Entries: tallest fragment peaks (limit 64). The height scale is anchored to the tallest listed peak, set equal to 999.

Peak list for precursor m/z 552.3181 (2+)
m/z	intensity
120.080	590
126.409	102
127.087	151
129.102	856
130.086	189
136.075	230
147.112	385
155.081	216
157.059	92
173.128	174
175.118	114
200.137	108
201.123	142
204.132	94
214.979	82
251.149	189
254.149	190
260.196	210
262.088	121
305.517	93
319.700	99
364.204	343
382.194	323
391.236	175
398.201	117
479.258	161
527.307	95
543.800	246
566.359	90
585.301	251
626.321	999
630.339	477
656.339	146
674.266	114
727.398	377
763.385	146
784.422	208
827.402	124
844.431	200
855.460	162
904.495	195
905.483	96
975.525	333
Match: KADVIWMIK
Certainty: very high, 99%
PTMs: none
Formula: C52H86N12O12S
Error: +0.7 ppm
Explained intensity: 33%
Bonds covered: 6 of 8
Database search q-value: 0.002
From protein: Tubulin--tyrosine ligase-like protein 12 (ttll-12, Q09512)
Protein positions: 355-363
Precursor neutral mass: 1102.622 Da
Peak assignments: 129.102 [y1-H2O], 130.086 [y1-NH3], 147.112 [y1], 200.137 [b2], 260.196 [y2], 391.236 [y3], 479.258 [b8 2+], 527.307 [b5], 543.800 [p-NH3 2+], 827.402 [b7-NH3], 844.431 [b7], 904.495 [y7], 975.525 [y8]

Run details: Sample: Caenorhabditis elegans. Sample details: material: embryos; treatment: heat stress (26 °C); extract: GFP-Trap immunoprecipitation. Digest: trypsin. Peptides were fragmented with HCD and the spectra were recorded on Orbitrap Exploris 480.